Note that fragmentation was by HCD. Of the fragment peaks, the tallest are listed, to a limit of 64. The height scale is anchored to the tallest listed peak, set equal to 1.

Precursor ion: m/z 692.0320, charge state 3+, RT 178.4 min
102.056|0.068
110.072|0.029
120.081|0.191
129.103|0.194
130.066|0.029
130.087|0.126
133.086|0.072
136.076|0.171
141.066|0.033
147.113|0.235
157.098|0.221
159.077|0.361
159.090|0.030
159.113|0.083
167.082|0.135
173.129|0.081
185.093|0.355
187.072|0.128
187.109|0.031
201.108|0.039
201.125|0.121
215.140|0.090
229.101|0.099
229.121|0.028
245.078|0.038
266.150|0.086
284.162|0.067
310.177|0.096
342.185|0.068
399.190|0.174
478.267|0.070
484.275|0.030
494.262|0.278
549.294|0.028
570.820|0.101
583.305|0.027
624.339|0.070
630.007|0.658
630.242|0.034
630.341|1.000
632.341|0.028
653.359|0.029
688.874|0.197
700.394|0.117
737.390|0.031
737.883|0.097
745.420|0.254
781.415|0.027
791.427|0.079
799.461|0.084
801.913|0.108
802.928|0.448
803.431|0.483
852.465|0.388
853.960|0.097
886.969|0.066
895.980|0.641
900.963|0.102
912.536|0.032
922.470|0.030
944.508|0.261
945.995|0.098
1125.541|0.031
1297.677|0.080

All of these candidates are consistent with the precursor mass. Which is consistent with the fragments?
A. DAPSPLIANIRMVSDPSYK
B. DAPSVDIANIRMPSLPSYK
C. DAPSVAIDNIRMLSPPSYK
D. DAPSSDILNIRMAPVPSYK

Answer B: DAPSVDIANIRMPSLPSYK. b and y ions matched in the spectrum: 7 for A, 13 for B, 11 for C and 7 for D.

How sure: confident
Annotated peaks: 129.10: y_1-18; 130.09: y_1-17; 136.08: imm(Y); 147.11: y_1; 159.08: a_2; 187.07: b_2; 266.15: int. PSV-18; 284.16: int. PSV; 310.18: y_2; 399.19: int. PSVD; 494.26: y_4; 630.01: y_17^3; 630.34: y_17^3+i; 653.36: y_11^2; 688.87: y_12^2; 745.42: y_13^2; 791.43: y_7; 802.93: y_14^2; 803.43: y_14^2+i; 852.47: y_15^2; 886.97: y_16-18^2; 895.98: y_16^2; 922.47: y_8; 944.51: y_17^2